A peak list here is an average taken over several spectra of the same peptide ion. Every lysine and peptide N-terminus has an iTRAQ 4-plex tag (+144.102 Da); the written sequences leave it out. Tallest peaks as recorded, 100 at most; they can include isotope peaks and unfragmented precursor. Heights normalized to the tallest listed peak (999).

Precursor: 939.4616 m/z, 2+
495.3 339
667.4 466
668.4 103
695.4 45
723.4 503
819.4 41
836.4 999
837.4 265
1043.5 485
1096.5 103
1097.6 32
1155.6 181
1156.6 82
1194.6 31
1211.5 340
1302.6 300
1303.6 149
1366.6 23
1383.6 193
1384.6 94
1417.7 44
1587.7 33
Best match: TNTDFLPYN[+0.9840]GDGFK (99%)
Modified residues: deamidation on N9
Share of listed intensity explained: 90%
Bond coverage: 8 of 13
Protein match: Oxygen-evolving enhancer protein 2-1, chloroplastic (PSBP1, Q42029)
Residues: 91-104
Species: Arabidopsis thaliana
Ion assignments: 495.3 y3, 667.4 y5, 1155.6 y9, 1302.6 y10, 1417.7 y11, 723.4 b5, 836.4 b6, 1096.5 b8, 1211.5 b9, 1383.6 b11, 1587.7 b13, 819.4 b6-NH3, 1194.6 b9-NH3, 1366.6 b11-NH3, 695.4 a5, 668.4 y5 isotope, 837.4 b6 isotope, 1097.6 b8 isotope, 1156.6 y9 isotope, 1303.6 y10 isotope, 1384.6 b11 isotope

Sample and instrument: The sample material stems from Arabidopsis thaliana. Fragmentation used: CID. Expect fragment mass errors of up to 0.5 m/z.